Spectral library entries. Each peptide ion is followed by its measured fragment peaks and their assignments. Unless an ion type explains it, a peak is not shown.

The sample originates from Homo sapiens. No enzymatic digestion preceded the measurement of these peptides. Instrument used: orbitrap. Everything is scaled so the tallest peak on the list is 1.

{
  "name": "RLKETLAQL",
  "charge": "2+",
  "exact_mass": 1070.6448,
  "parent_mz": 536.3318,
  "peakList": {"86.10": [1.000, "imm. L/I"], "812.50": [0.632, "b7+"], "741.46": [0.375, "b6+"], "242.15": [0.357, "y2-H2O+"], "243.13": [0.351, "y2-NH3+"], "784.51": [0.325, "a7+"], "470.79": [0.224, "b8++"], "84.08": [0.199, "imm. K-NH3"], "713.47": [0.198, "a6+"], "527.82": [0.186, "precursor-NH3++"], "527.33": [0.181, "b4+"], "101.07": [0.173, "imm. Q"], "922.55": [0.162, "b8-H2O+"], "84.04": [0.161, "imm. E-H2O"], "628.38": [0.141, "b5+"], "132.10": [0.137, "y1+"], "260.16": [0.095, "y2+"], "371.24": [0.094, "b6++"], "314.17": [0.078, "y3-NH3+"], "406.76": [0.074, "b7++"], "362.23": [0.069, "b6-H2O++"], "610.37": [0.061, "b5-H2O+"], "940.56": [0.060, "b8+"], "397.75": [0.058, "b7-H2O++"], "398.29": [0.053, "b3+"], "331.20": [0.049, "y3+"], "102.06": [0.045, "imm. E"], "270.19": [0.040, "b2+"]}
}
Chance of being right: 98%

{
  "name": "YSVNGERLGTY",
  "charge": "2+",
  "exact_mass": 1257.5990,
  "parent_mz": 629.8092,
  "peakList": {"909.44": [1.000, "y8+"], "136.08": [0.996, "imm. Y"], "1008.51": [0.534, "y9+"], "795.40": [0.506, "y7+"], "223.11": [0.396, "a2+"], "1095.54": [0.390, "y10+"], "251.10": [0.302, "b2+"], "182.08": [0.224, "y1+"], "233.09": [0.173, "b2-H2O+"], "892.42": [0.150, "y8-NH3+"], "159.11": [0.115, "internal SV-CO"], "332.16": [0.106, "b3-H2O+"], "609.34": [0.099, "y5+"], "1078.52": [0.085, "y10-NH3+"], "1077.53": [0.077, "b10+"], "187.11": [0.076, "internal SV"], "991.49": [0.068, "y9-NH3+"], "738.38": [0.065, "y6+"], "283.13": [0.049, "y2+"], "1059.51": [0.044, "b10-H2O+"], "214.12": [0.042, "internal VN"], "976.49": [0.042, "b9+"], "806.37": [0.039, "b7+"], "301.15": [0.031, "internal SVN"], "186.12": [0.027, "internal VN-CO"], "1049.54": [0.026, "a10+"], "990.50": [0.025, "y9-H2O+"], "621.30": [0.025, "precursor-NH3++"], "265.12": [0.020, "y2-H2O+"], "446.22": [0.018, "y8-H2O++"]}
}
Chance of being right: 99%

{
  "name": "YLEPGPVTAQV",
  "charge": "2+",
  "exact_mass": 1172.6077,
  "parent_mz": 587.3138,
  "peakList": {"249.16": [1.000, "a2+"], "136.08": [0.742, "imm. Y"], "277.16": [0.617, "b2+"], "86.10": [0.573, "imm. L/I"], "351.20": [0.531, "internal PGPV"], "229.12": [0.417, "y2-NH3+"], "228.14": [0.416, "y2-H2O+"], "101.07": [0.296, "imm. Q"], "768.43": [0.232, "y8+"], "246.15": [0.207, "y2+"], "406.20": [0.187, "b3+"], "756.40": [0.166, "b7+"], "523.29": [0.141, "internal PGPVTA"], "452.25": [0.120, "internal PGPVT"], "560.27": [0.118, "b5+"], "839.43": [0.098, "b8-H2O+"], "300.16": [0.090, "y3-NH3+"], "280.17": [0.084, "internal PVT-H2O"], "657.33": [0.067, "b6+"], "928.48": [0.066, "b9+"], "102.06": [0.065, "imm. E"], "252.14": [0.063, "internal PGP"], "355.20": [0.063, "internal GPVT"], "254.15": [0.059, "internal GPV"], "401.21": [0.058, "y4-NH3+"], "298.18": [0.058, "internal PVT"], "614.35": [0.055, "y6+"], "418.23": [0.050, "y4+"], "751.40": [0.046, "y8-NH3+"]}
}
Chance of being right: 99%